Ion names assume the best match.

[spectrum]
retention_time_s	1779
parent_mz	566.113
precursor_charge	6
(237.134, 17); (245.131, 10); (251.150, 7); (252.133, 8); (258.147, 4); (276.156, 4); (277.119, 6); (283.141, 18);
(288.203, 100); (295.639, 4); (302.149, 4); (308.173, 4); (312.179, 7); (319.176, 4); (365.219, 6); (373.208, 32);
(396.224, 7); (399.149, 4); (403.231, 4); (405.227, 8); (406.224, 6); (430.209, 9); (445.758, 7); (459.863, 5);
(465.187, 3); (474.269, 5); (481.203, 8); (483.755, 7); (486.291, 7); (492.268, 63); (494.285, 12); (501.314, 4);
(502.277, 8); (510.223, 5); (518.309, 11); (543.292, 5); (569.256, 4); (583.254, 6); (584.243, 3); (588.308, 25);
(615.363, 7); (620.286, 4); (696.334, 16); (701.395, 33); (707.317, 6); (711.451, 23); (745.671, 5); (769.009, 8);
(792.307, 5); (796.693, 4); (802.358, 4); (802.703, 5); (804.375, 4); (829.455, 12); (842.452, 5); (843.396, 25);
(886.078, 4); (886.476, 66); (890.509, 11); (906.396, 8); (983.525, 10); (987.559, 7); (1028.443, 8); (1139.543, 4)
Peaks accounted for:
373.208  y(3)
237.134  b(2)
494.285  y(9)²⁺
890.509  y(8)
518.309  internal PGIHI
252.133  internal PPG
502.277  internal PPGIH
481.203  b(4)
405.227  internal PGIH
1028.443  b(8)
312.179  y(5)²⁺
486.291  y(4)
445.758  y(8)²⁺
987.559  y(9)
615.363  internal PPGIHI
583.254  b(9)²⁺
365.219  internal PPVA
459.863  b(11)³⁺
792.307  b(6)
308.173  internal GIH
276.156  y(2)
258.147  y(2)-H2O
886.078  b(24)³⁺
399.149  internal PDAD
802.358  b(21)³⁺
465.187  b(7)²⁺
ID: HVEDHC[Propionamide]HVHPDADGYRPPVATPPGIHIPEK
Chance of being right: 0.40
Observed mass: 3390.634 Da

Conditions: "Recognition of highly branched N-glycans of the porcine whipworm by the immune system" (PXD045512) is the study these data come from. The sample was taken from Trichuris suis. Cleavage enzyme: trypsin. Spectra were acquired on Q Exactive.